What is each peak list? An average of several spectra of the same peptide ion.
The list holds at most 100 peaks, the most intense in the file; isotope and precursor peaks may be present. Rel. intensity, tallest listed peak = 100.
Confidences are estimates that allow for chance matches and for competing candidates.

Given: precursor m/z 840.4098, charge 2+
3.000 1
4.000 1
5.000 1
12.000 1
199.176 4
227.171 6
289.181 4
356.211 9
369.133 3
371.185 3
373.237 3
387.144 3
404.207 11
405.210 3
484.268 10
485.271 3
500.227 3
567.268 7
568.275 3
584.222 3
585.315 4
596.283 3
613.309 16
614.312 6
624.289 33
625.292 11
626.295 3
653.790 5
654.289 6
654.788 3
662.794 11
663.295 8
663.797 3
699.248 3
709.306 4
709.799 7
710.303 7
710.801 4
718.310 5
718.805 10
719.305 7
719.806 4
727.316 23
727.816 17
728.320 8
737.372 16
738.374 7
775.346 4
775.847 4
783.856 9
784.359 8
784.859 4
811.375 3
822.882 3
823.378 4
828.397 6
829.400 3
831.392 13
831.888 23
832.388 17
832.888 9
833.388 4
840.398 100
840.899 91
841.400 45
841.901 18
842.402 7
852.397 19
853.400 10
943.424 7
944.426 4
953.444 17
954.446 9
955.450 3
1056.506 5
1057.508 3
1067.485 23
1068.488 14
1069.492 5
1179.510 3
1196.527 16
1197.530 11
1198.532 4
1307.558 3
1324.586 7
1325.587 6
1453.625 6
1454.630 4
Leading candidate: LLEQENTDLGYDAAK
Confidence: 99%
Elemental formula: C72H114N18O28
Bonds covered: 12 of 14
Protein match: Chaperonin CPN60-1, mitochondrial (CPN60I, P29185)
Position in protein: 502-516
Fragment annotation: a2 = 199.176, b2 = 227.171, y3 = 289.181, b3 = 356.211, internal EQE-H2O = 369.133, internal LEQ = 371.185, internal EQE = 387.144, y4 = 404.207, y4 M+1 = 405.210, b4 = 484.268, b4 M+1 = 485.271, internal LEQE = 500.227, y5 = 567.268, y5 M+1 = 568.275, a5 = 585.315, b5-NH3 = 596.283, b5 = 613.309, b5 M+1 = 614.312, y6 = 624.289, y6 M+1 = 625.292, y6 M+2 = 626.295, y12-H2O++ = 653.790, y12-H2O++ M+1 = 654.289, y12-H2O++ M+2 = 654.788, y12++ = 662.794, y12++ M+1 = 663.295, y12++ M+2 = 663.797, y13-H2O++ = 718.310, y13-NH3++ = 718.805, y13-NH3++ M+1 = 719.305, y13-NH3++ M+2 = 719.806, y13++ = 727.316, y13++ M+1 = 727.816, y13++ M+2 = 728.320, y7 = 737.372, y7 M+1 = 738.374, y14-NH3++ = 775.346, y14-NH3++ M+1 = 775.847, y14++ = 783.856, y14++ M+1 = 784.359, y14++ M+2 = 784.859, b7-NH3 = 811.375, b7 = 828.397, b7 M+1 = 829.400, precursor-H2O++ = 831.392, precursor-NH3++ = 831.888, precursor-NH3++ M+1 = 832.388, precursor-NH3++ M+2 = 832.888, precursor-NH3++ M+3 = 833.388, precursor++ = 840.398, precursor++ M+1 = 840.899, precursor++ M+2 = 841.400, precursor++ M+3 = 841.901, y8 = 852.397, y8 M+1 = 853.400, b8 = 943.424, b8 M+1 = 944.426, y9 = 953.444, y9 M+1 = 954.446, y9 M+2 = 955.450, b9 = 1056.506, b9 M+1 = 1057.508, y10 = 1067.485, y10 M+1 = 1068.488, y10 M+2 = 1069.492, y11 = 1196.527, y11 M+1 = 1197.530, y11 M+2 = 1198.532, y12-NH3 = 1307.558, y12 = 1324.586, y12 M+1 = 1325.587, y13 = 1453.625, y13 M+1 = 1454.630

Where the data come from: The sample analysed here came from Zea mays. The fragments were produced by CID.